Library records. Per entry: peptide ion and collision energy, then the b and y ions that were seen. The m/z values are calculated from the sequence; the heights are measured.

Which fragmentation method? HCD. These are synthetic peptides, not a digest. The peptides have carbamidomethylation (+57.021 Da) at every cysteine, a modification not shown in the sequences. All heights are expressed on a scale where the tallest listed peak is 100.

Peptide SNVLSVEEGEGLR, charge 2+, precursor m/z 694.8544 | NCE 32
175.119	7	y1
202.082	97	b2
288.203	2	y2
301.151	56	b3
345.224	12	y3
414.235	5	b4
501.267	2	b5
531.289	17	y5
660.331	16	y6
789.374	38	y7
888.442	33	y8
975.474	100	y9
1088.558	60	y10
1187.627	7	y11

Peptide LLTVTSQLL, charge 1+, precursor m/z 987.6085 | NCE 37
132.102	12	y1
227.175	100	b2
245.186	8	y2
328.223	75	b3
427.292	6	b4
528.339	6	b5
561.324	2	y5

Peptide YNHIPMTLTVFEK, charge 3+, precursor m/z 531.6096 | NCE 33
147.113	20	y1
261.650	1	y4^2+
276.155	22	y2
278.114	3	b2
312.174	2	y5^2+
313.158	14	b5^2+
368.716	2	y6^2+
378.679	2	b6^2+
415.172	59	b3
423.224	65	y3
429.202	10	b7^2+
485.744	1	b8^2+
522.292	35	y4
528.257	68	b4
533.286	2	y9^2+
536.268	2	b9^2+
623.340	100	y5
625.309	13	b5
736.424	35	y6
756.350	11	b6
837.472	31	y7
857.397	11	b7
968.512	4	y8
970.482	3	b8
1065.565	2	y9

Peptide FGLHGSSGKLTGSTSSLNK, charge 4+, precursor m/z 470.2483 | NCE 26
147.113	13	y1
205.097	7	b2
228.124	6	b4^2+
231.140	5	y4^2+
256.634	2	b5^2+
261.156	26	y2
274.656	15	y5^2+
325.179	9	y6^2+
374.240	27	y3
410.547	2	b13^3+
436.225	3	b9^2+
447.730	6	y9^2+
455.240	16	b4
504.272	2	y10^2+
520.937	19	y16^3+
543.291	3	b11^2+
548.304	93	y5
558.632	11	y17^3+
571.801	14	b12^2+
577.639	100	y18^3+
599.294	3	b6
615.317	28	b13^2+
640.346	3	y13^2+
649.352	19	y6
665.841	12	b14^2+
683.862	5	y14^2+
709.357	5	b15^2+
712.373	17	y15^2+
736.384	5	y7
743.347	5	b8
752.873	5	b16^2+
793.405	15	y8
894.453	9	y9
1007.537	2	y10

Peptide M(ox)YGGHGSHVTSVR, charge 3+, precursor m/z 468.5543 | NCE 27
175.119	3	y1
274.187	1	y2
281.171	1	y5^2+
310.118	1	b6^2+
311.106	8	b2
349.701	6	y6^2+
353.634	2	b7^2+
361.219	5	y3
368.127	2	b3
393.217	2	y7^2+
421.728	7	y8^2+
422.164	11	b8^2+
425.149	1	b4
462.267	39	y4
471.698	4	b9^2+
490.257	12	y9^2+
518.768	10	y10^2+
522.222	1	b10^2+
547.279	100	y11^2+
561.336	18	y5
562.208	1	b5
565.738	1	b11^2+
619.229	1	b6
628.810	31	y12^2+
698.394	3	y6
706.261	1	b7
785.426	2	y7
842.448	6	y8
843.320	3	b8

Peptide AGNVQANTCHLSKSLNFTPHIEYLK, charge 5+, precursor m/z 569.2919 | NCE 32
129.066	56	b2
147.113	54	y1
243.109	92	b3
260.197	22	y2
342.177	35	b4
401.727	18	y6^2+
423.260	20	y3
450.253	53	y7^2+
470.236	8	b5
500.777	13	y8^2+
541.273	6	b6
552.303	26	y4
559.638	8	y14^3+
574.311	12	y9^2+
597.333	16	y15^3+
631.332	16	y10^2+
643.019	15	y16^3+
665.387	31	y5
696.363	18	y17^3+
730.045	20	y18^3+
731.390	26	y12^2+
768.060	13	y19^3+
791.739	28	y20^3+
802.446	20	y6
838.954	17	y14^2+
895.496	9	y15^2+
899.499	100	y7
964.025	11	y16^2+
1000.546	23	y8
1147.615	11	y9